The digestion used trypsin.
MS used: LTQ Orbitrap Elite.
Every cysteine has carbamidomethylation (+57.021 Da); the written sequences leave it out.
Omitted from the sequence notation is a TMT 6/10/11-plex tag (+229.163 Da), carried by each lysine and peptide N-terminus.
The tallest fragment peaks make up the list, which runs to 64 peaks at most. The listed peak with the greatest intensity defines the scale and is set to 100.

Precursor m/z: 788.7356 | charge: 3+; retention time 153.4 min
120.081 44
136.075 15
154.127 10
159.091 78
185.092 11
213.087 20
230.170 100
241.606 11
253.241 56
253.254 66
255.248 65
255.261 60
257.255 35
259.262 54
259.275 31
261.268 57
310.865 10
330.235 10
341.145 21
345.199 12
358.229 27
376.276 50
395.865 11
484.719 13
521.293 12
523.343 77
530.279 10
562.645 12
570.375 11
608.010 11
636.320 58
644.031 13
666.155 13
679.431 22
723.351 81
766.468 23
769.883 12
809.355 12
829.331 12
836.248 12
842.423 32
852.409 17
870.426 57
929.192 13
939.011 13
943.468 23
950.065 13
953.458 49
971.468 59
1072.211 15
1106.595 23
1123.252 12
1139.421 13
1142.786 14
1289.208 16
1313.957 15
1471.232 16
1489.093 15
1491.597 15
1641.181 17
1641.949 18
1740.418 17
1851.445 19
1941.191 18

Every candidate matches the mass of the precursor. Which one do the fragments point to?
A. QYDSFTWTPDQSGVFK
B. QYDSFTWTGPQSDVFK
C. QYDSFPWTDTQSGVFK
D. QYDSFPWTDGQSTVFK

QYDSFTWTPDQSGVFK, candidate A.

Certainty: confident
Identified fragments:
m/z 376.276: y1
m/z 523.343: y2
m/z 679.431: y4
m/z 766.468: y5
m/z 1106.595: y8
m/z 358.229: b1
m/z 521.293: b2
m/z 636.320: b3
m/z 723.351: b4
m/z 870.426: b5
m/z 971.468: b6
m/z 852.409: b5-H2O
m/z 953.458: b6-H2O
m/z 330.235: a1
m/z 842.423: a5
m/z 943.468: a6
m/z 341.145: internal PDQ
m/z 120.081: imm. F
m/z 136.075: imm. Y
m/z 159.091: imm. W
m/z 230.170: whole tag